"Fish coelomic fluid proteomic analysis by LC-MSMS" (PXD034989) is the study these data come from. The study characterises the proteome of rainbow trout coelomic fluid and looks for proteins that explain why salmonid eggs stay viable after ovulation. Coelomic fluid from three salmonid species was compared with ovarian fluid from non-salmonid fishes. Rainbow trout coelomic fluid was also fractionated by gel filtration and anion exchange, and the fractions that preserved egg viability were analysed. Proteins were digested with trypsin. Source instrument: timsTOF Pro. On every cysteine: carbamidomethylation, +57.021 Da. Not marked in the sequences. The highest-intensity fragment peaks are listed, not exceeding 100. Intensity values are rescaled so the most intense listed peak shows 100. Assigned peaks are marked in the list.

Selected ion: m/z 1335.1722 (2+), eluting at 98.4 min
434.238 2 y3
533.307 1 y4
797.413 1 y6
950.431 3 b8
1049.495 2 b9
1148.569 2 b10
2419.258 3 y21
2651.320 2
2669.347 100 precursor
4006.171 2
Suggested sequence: YSPDCTLIVVSNPVDVLTYVTWK, 0.60; YSPDCTIIVVSNPVDVLTYVTWK, 0.30
Mass alone cannot separate the I and L versions.